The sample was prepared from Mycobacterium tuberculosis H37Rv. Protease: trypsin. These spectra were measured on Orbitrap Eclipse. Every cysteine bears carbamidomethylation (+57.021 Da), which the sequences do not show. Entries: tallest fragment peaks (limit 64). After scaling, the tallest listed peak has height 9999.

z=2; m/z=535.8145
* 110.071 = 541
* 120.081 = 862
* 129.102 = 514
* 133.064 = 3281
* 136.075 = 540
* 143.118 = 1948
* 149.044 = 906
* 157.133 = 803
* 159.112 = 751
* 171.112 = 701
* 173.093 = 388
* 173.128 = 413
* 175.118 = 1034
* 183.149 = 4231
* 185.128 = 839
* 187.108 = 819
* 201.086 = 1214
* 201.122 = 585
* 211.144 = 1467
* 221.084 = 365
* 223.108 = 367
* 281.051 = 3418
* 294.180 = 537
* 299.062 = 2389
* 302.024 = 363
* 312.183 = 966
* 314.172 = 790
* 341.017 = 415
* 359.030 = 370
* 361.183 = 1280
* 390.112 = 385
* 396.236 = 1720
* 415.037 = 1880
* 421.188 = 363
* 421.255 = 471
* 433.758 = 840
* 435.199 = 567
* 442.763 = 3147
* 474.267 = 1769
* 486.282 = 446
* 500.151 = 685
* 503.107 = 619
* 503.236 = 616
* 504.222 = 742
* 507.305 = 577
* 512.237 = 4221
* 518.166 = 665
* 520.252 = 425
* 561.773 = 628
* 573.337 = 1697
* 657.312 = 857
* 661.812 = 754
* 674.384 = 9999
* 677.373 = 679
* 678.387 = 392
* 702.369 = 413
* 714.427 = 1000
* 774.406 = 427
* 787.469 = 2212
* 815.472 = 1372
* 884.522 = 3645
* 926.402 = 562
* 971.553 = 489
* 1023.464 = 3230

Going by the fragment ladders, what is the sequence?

Since the precursor at m/z 535.8145 has charge 2+, its neutral mass is 1069.614 Da.

y series | from C-terminus | start H2O + H+ (19.018):
y1 175.118: +156.100 = R
y? 361.183: +186.065 = tentatively W, or A + D, or E + G, order unknown
y? 474.267: +113.084 = L/I
y? 573.337: +99.070 = V
y? 674.384: +101.047 = T
y? 787.469: +113.085 = L/I
y? 884.522: +97.053 = P
y? 971.553: +87.031 = S
Delta (MH+ - last y): 99.07 = V

Partial sequence: VSPLTVL[186.065]R. Any L could be I.

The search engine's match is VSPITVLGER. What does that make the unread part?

The gap of 186.065 is GE, calculated 186.064.
Calculated mass 1069.613 Da; observed 1069.614 Da.

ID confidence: 0.99
Ion assignments: [(175.118, "y1"), (361.183, "y3"), (474.267, "y4"), (573.337, "y5"), (674.384, "y6"), (787.469, "y7"), (884.522, "y8"), (442.763, "y8^2+"), (971.553, "y9"), (486.282, "y9^2+"), (187.108, "b2"), (433.758, "y8-18^2+"), (159.112, "a2")]